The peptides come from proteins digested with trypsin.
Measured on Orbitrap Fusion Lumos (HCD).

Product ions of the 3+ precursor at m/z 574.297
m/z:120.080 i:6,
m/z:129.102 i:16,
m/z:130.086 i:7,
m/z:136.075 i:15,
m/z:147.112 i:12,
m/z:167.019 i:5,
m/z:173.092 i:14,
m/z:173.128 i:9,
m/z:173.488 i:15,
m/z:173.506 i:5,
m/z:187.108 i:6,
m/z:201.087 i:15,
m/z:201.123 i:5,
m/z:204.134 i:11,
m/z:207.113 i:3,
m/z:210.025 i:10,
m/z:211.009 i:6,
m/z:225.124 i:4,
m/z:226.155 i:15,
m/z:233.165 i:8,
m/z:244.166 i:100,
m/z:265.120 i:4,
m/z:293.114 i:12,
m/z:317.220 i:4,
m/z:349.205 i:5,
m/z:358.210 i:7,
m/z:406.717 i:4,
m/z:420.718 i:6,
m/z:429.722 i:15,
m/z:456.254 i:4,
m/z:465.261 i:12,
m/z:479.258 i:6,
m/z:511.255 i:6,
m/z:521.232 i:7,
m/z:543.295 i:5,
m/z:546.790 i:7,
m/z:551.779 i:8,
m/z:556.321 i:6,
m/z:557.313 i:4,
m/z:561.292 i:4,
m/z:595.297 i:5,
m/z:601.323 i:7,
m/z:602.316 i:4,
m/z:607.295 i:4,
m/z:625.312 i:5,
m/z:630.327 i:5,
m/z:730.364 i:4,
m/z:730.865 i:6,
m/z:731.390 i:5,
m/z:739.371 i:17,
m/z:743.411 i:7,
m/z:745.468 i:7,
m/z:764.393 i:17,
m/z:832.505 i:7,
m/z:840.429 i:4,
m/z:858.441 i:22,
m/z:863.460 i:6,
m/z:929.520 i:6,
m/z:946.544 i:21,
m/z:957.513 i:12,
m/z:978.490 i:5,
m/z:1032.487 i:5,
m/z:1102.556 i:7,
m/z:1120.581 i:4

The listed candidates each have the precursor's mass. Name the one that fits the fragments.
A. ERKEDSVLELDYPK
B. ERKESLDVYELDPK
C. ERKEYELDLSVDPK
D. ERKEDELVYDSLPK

Option B: ERKESLDVYELDPK. Number of matched b and y ions: 7 for A, 16 for B, 4 for C and 4 for D.

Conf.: 0.99
Annotated peaks: 244.166 [y2], 858.441 [b7], 764.393 [y6], 739.371 [b12^2+], 129.102 [y1-H2O], 136.075 [Y immonium], 226.155 [y2-H2O], 429.722 [b7^2+], 293.114 [internal YE], 147.112 [y1], 957.513 [b8], 551.779 [b9-H2O^2+], 130.086 [y1-NH3], 601.323 [y5], 521.232 [internal YELD], 1102.556 [b9-H2O], 743.411 [b6], 929.520 [a8], 420.718 [b7-H2O^2+], 863.460 [y7], 730.865 [b12-NH3^2+], 479.258 [b8^2+], 625.312 [b10^2+], 630.327 [b5], 978.490 [y8], 543.295 [b4], 840.429 [b7-H2O], 1120.581 [b9], 265.120 [internal YE-CO], 730.364 [b12-H2O^2+]